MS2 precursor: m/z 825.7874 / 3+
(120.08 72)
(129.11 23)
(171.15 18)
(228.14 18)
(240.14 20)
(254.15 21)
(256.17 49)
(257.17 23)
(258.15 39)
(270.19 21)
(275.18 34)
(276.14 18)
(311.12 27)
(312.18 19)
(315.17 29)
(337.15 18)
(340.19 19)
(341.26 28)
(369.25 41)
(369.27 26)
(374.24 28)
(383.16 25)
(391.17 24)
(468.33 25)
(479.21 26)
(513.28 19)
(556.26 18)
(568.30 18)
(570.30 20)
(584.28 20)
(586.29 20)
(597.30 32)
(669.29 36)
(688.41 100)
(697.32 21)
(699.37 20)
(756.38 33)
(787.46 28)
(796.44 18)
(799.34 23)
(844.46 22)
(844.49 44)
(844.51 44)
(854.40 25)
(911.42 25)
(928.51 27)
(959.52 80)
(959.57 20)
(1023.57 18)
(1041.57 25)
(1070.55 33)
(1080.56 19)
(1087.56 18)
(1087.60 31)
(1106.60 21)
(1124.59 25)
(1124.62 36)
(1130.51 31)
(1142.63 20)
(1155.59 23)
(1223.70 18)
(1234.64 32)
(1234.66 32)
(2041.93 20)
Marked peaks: immonium F = 120.08, y2-NH3 = 258.15, b4 = 369.25, y3 = 374.24, b5 = 468.33, y6 = 688.41, y7 = 787.46, b9-H2O = 796.44, y8 = 844.49, b11 = 928.51, y9 = 959.52, b12-H2O = 1023.57, b12 = 1041.57, y10-NH3 = 1070.55, y10 = 1087.56, b13-H2O = 1124.62, b13 = 1142.63, b14-H2O = 1223.70, y11 = 1234.64
Plausible peptides:
#1 VGVLVGTGMGGLTVFQDGVSNLVQK - confident, 99%
Modified residues: none
Error: +8.1 ppm
Explained intensity: 39%
Bonds covered: 12 of 24
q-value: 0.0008
Taxon: Chlamydomonas reinhardtii
Precursor neutral mass: 2474.340 Da

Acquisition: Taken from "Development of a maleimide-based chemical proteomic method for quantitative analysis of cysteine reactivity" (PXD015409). The sample material stems from Chlamydomonas reinhardtii. The sample: strain: CC-2895 6145c mt-; genotype: wild type; material: cells; medium: Tris-acetate-phosphate (TAP); time: mid-log phase; treatment: N-propargylmaleimide labelling. The protease used was trypsin. Instrument | TripleTOF 5600.